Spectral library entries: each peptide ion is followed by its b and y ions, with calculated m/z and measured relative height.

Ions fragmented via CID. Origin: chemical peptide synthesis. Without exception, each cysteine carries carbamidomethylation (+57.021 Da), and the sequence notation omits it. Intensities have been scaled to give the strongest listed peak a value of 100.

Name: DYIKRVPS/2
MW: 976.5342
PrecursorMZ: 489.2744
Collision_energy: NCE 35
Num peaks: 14
203.103 19 y2
279.098 26 b2
293.687 2 y5++
302.171 3 y3
350.229 39 y6++
388.227 6 b6++
392.182 5 b3
431.761 100 y7++
436.753 8 b7++
458.272 28 y4
586.367 55 y5
676.378 6 b5
699.451 24 y6
775.446 20 b6

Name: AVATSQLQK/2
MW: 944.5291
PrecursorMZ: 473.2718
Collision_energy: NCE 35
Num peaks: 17
147.113 6 y1
171.113 25 b2
242.150 12 b3
258.661 7 y4++
275.171 6 y2
343.198 10 b4
352.701 2 y6++
388.255 31 y3
430.230 4 b5
437.753 5 y8++
516.314 5 y4
558.288 4 b6
603.346 21 y5
671.372 10 b7
704.394 31 y6
775.431 100 y7
799.431 21 b8

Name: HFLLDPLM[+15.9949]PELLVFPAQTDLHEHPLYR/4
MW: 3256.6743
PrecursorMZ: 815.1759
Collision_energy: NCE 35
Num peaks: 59
285.135 2 b2
362.195 4 b6++
398.219 1 b3
418.737 4 b7++
451.266 1 y3
470.237 1 y11+++
492.255 13 b8++
493.916 2 y12+++
511.303 5 b4
526.267 5 y13+++
532.785 3 y8++
540.781 1 b9++
548.319 3 y4
575.290 4 y14+++
590.299 1 y9++
605.302 6 b10++
608.313 3 y15+++
626.330 20 b5
640.823 1 y10++
646.007 2 y16+++
661.844 29 b11++
683.702 2 y17+++
685.378 3 y5
704.852 3 y11++
718.386 44 b12++
723.382 8 b6
726.716 3 y18+++
740.371 3 y12++
759.067 88 y19+++
767.921 46 b13++
788.897 69 y13++
808.079 4 y20+++
836.466 26 b7
841.455 21 b14++
845.774 2 y21+++
858.442 3 b22+++
862.431 86 y14++
878.125 11 y22+++
904.128 3 b23+++
911.965 100 y15++
916.467 4 y23+++
925.500 4 b16++
936.479 1 b24+++
951.480 3 y7
954.162 3 y24+++
968.507 46 y16++
983.502 62 b8
989.529 3 b17++
1025.049 25 y17++
1040.053 2 b18++
1040.879 2 y26+++
1064.564 3 y8
1080.555 2 b9
1089.571 2 y18++
1097.566 2 b19++
1138.097 80 y19++
1209.597 3 b10
1211.615 5 y20++
1322.681 3 b11

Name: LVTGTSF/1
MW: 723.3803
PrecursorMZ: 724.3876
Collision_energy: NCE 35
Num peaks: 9
253.118 4 y2
314.207 5 b3
354.166 3 y3
371.229 3 b4
411.187 5 y4
472.277 35 b5
512.235 100 y5
559.309 70 b6
611.304 2 y6

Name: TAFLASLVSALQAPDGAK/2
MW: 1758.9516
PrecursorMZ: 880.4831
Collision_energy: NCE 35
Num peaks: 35
275.171 5 y3
390.198 8 y4
433.245 2 b4
435.738 7 y9++
479.254 8 y10++
487.251 38 y5
504.282 7 b5
528.788 5 y11++
558.288 49 y6
585.330 3 y12++
591.314 2 b6
628.846 11 y13++
664.364 3 y14++
686.347 46 y7
704.398 15 b7
720.906 8 y15++
794.441 13 y16++
799.431 44 y8
803.466 36 b8
870.468 100 y9
890.498 3 b9
957.500 56 y10
961.535 10 b10
1056.568 38 y11
1074.619 30 b11
1169.652 15 y12
1202.678 25 b12
1256.684 20 y13
1273.715 61 b13
1327.722 7 y14
1370.768 8 b14
1440.806 5 y15
1485.795 2 b15
1587.874 2 y16
1613.853 15 b17

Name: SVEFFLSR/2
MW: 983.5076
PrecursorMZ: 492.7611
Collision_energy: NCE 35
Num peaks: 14
175.119 3 y1
187.108 26 b2
262.151 26 y2
316.150 14 b3
375.235 18 y3
399.711 14 y6++
449.245 2 y7++
463.219 14 b4
522.303 28 y4
610.287 8 b5
669.372 43 y5
723.371 11 b6
798.414 100 y6
810.403 6 b7

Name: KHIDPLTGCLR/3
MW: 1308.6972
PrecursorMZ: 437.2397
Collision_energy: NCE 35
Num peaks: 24
175.119 2 y1
247.640 6 b4++
253.131 4 y4++
266.161 2 b2
288.203 3 y2
296.166 4 b5++
303.655 31 y5++
352.708 100 b6++
379.245 5 b3
403.232 44 b7++
408.723 42 y7++
431.743 79 b8++
448.234 9 y3
466.237 9 y8++
494.272 30 b4
505.255 43 y4
511.758 3 b9++
522.779 2 y9++
568.300 2 b10++
591.325 7 b5
606.303 88 y5
704.409 15 b6
805.457 2 b7
816.440 3 y7

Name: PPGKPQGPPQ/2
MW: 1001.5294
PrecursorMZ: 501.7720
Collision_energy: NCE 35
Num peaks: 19
147.076 1 y1
195.113 2 b2
244.129 18 y2
252.134 2 b3
341.182 18 y3
380.229 23 b4
398.203 11 y4
428.737 15 b9++
453.246 100 y9++
477.282 2 b5
526.262 2 y5
605.341 10 b6
623.315 18 y6
662.362 12 b7
751.410 1 y7
759.415 11 b8
808.431 8 y8
856.468 2 b9
905.484 16 y9

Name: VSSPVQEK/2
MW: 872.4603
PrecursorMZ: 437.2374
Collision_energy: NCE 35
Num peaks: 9
187.108 32 b2
300.671 8 y5++
344.187 32 y6++
387.703 4 y7++
404.214 8 y3
598.320 4 b6
600.335 40 y5
687.367 100 y6
774.399 20 y7

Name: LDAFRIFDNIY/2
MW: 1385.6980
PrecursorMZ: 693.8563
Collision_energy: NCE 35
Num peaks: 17
295.165 3 y2
409.208 1 y3
489.756 3 b8++
524.235 7 y4
546.777 36 b9++
603.325 100 b5
637.314 3 y10++
671.304 18 y5
716.409 9 b6
784.388 4 y6
863.477 14 b7
940.489 2 y7
978.504 9 b8
1087.557 1 y8
1092.547 25 b9
1158.594 2 y9
1205.631 11 b10

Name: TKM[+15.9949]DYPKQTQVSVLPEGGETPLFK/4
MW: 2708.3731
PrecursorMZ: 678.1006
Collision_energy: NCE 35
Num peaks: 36
424.729 3 y8++
475.234 1 b12+++
504.318 8 y4
508.257 4 b13+++
537.777 71 y10++
545.952 14 b14+++
578.303 3 b15+++
594.319 4 y11++
605.366 6 y5
619.298 2 b10++
621.317 6 b16+++
640.324 11 b17+++
653.358 4 y18+++
655.276 4 b5
659.331 4 b18+++
668.832 3 b11++
702.346 4 b19+++
712.348 2 b12++
734.408 4 y6
736.028 10 b20+++
736.903 9 y14++
752.328 12 b6
761.882 32 b13++
791.430 7 y7
806.074 2 b22+++
818.424 100 b14++
827.417 1 y22+++
848.451 12 y8
855.096 4 b23+++
866.951 1 b15++
931.472 11 b16++
959.983 4 b17++
977.494 3 y9
988.493 2 b18++
1053.015 1 b19++
1074.547 20 y10

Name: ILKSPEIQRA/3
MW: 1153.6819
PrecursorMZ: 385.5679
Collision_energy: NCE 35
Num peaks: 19
187.611 2 y3++
227.175 14 b2
244.153 8 y4++
246.156 3 y2
270.181 1 b5++
334.703 17 b6++
355.270 2 b3
357.201 5 y6++
374.215 23 y3
391.245 1 b7++
400.717 2 y7++
442.302 4 b4
464.764 100 y8++
487.299 19 y4
521.306 62 y9++
533.324 2 b9++
668.398 10 b6
713.394 2 y6
800.426 3 y7